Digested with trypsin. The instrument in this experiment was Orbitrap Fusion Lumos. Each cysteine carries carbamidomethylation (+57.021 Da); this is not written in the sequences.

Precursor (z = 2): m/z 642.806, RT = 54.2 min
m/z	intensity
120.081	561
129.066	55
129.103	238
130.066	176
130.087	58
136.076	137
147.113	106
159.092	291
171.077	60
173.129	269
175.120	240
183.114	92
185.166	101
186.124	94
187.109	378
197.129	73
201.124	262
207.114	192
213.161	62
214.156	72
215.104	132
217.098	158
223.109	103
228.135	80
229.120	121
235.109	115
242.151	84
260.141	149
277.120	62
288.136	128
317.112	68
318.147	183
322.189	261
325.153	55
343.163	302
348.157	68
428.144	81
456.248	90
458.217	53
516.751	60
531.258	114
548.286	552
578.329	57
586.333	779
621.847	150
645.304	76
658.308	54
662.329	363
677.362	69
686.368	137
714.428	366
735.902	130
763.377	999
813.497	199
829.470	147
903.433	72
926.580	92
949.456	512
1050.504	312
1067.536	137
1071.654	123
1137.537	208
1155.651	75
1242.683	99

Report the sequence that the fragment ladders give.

The precursor m/z of 642.806 at charge 2+ translates to a neutral mass of 1283.597 Da.

y ladder as read from the C-terminus, with water plus a proton (19.018) as the base:
y1 175.120: +156.102 = R
y2 322.189: +147.069 = F
y4 548.286: +226.097 = a mass that would fit E + P
y5 662.329: +114.043 = N
y6 763.377: +101.048 = T
y7 949.456: +186.079 = W
y8 1050.504: +101.048 = T
y9 1137.537: +87.033 = S
End of the y ladder to MH+: 147.07 = F

From these steps alone: FSTWTN{226.097}FR.

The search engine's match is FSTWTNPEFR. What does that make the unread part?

The gap of 226.097 is PE, calculated 226.095.
The peptide's calculated mass is 1283.593 Da.

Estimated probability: 0.99
Interpreted peaks:
* 120.081 = immonium F
* 159.092 = immonium W
* 175.120 = y1
* 207.114 = a2
* 217.098 = b2-H2O
* 235.109 = b2
* 260.141 = int TW-CO
* 277.120 = int EF
* 288.136 = int TW
* 318.147 = b3-H2O
* 322.189 = y2
* 516.751 = y8-H2O(2+)
* 531.258 = y4-NH3
* 548.286 = y4
* 645.304 = y5-NH3
* 662.329 = y5
* 763.377 = y6
* 949.456 = y7
* 1050.504 = y8
* 1137.537 = y9